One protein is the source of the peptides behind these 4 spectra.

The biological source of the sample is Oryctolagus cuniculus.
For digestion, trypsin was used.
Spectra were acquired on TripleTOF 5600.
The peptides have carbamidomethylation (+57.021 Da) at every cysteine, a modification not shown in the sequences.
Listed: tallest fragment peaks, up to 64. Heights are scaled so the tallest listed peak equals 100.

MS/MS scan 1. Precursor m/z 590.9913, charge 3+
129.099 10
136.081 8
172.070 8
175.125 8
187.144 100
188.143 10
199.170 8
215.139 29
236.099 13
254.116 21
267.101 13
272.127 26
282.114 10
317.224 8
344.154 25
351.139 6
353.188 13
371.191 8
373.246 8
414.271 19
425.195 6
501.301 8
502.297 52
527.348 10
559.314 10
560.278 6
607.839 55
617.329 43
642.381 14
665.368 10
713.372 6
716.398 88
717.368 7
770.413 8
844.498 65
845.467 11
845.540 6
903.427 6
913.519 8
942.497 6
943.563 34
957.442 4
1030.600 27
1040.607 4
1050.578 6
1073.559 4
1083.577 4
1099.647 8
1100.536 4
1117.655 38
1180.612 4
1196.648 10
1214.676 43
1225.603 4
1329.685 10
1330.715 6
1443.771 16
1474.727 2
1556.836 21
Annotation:
  502.297 y4
  617.329 y5
  716.398 y6
  844.498 y7
  943.563 y8
  1030.600 y9
  559.314 y10++
  1214.676 y11
  607.839 y11++
  1329.685 y12
  665.368 y12++
  1443.771 y13
  1556.836 y14
  215.139 b2
  1196.648 y11-H2O
  713.372 y13-H2O++
  770.413 y14-NH3++
  187.144 a2
  254.116 internal-PSS-H2O
  272.127 internal-PSS
  414.271 internal-SVKV
Proposed peptide: TLLNDPSSVKVDEVVR
Est. probability: 99%

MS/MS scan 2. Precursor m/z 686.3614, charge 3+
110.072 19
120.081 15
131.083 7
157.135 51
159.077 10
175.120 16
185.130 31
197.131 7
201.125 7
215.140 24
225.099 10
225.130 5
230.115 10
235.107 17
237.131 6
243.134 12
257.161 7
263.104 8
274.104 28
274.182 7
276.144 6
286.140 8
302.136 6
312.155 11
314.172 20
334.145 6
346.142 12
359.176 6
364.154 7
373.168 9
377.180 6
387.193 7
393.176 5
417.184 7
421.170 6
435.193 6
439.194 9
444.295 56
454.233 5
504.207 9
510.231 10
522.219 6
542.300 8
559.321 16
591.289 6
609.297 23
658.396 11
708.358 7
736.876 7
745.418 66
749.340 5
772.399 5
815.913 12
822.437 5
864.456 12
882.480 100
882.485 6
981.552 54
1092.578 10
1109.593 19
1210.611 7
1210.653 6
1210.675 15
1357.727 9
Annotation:
  175.120 y1
  444.295 y4
  559.321 y5
  658.396 y6
  745.418 y7
  882.480 y8
  981.552 y9
  1210.653 y11
  1357.727 y12
  736.876 y13++
  772.399 y14++
  815.913 y15++
  185.130 b2
  314.172 b3
  257.161 y2-NH3
  542.300 y5-NH3
  1092.578 y10-NH3
  157.135 a2
  131.083 internal-SA-CO
  159.077 internal-SA
  201.125 internal-LS
  215.140 internal-LE-CO
  225.099 internal-HS
  230.115 internal-TQ
  235.107 internal-DF-CO
  243.134 internal-LE
  263.104 internal-DF
  274.104 internal-SAD
  286.140 internal-VDA
  302.136 internal-SVD
  377.180 internal-FTQ
  421.170 internal-SADF
  439.194 internal-HSVD
  110.072 Imm-H
  120.081 Imm-F
Proposed peptide: ALELSADFTQVHSVDAVVR
Est. probability: 99%

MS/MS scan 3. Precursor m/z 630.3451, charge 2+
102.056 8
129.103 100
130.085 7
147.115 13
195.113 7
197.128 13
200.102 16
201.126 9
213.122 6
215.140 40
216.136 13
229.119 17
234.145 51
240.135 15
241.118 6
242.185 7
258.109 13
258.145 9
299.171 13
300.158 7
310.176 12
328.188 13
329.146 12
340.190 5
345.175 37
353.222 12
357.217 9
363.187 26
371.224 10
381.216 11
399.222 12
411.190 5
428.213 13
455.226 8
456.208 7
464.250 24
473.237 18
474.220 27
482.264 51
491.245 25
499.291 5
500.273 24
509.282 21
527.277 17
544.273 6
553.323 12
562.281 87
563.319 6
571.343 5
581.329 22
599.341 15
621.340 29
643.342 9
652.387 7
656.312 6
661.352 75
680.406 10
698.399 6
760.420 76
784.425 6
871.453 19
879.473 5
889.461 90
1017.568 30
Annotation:
  147.115 y1
  234.145 y2
  363.187 y3
  491.245 y4
  562.281 y5
  661.352 y6
  760.420 y7
  889.461 y8
  1017.568 y9
  509.282 y9++
  371.224 b3
  500.273 b4
  599.341 b5
  698.399 b6
  129.103 y1-H2O
  130.085 y1-NH3
  216.136 y2-H2O
  345.175 y3-H2O
  473.237 y4-H2O
  474.220 y4-NH3
  544.273 y5-H2O
  643.342 y6-H2O
  871.453 y8-H2O
  353.222 b3-H2O
  482.264 b4-H2O
  581.329 b5-H2O
  680.406 b6-H2O
  102.056 a1
  215.140 a2
  571.343 a5
  621.340 precursor-H2O++
  200.102 internal-AQ
  229.119 internal-EV
  240.135 internal-KE-H2O
  242.185 internal-LK
  258.109 internal-QE
  258.145 internal-KE
  299.171 internal-VAQ
  310.176 internal-EVV-H2O
  328.188 internal-EVV
  329.146 internal-AQE
  399.222 internal-EVVA
  428.213 internal-VAQE
Proposed peptide: ELKEVVAQESK
Est. probability: 99%

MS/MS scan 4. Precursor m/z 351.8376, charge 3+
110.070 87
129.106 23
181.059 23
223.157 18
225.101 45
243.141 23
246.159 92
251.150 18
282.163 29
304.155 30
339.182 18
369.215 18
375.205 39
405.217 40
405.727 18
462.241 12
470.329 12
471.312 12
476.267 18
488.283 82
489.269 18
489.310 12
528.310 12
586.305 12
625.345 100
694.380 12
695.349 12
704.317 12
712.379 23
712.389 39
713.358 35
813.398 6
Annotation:
  246.159 y2
  375.205 y3
  488.283 y4
  625.345 y5
  712.379 y6
  405.217 y7++
  694.380 y6-H2O
  695.349 y6-NH3
  223.157 internal-HL-CO
  225.101 internal-SH
  251.150 internal-HL
  110.070 Imm-H
Proposed peptide: EDPSHLEAR
Est. probability: 99%

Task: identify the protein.
Prominin 2 (PROM2, G1SMB9).

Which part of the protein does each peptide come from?
TLLNDPSSVKVDEVVR (86-101), ALELSADFTQVHSVDAVVR (316-334), ELKEVVAQESK (372-382), EDPSHLEAR (458-466).

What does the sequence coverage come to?
The covered part amounts to 55 of 834 residues (7%).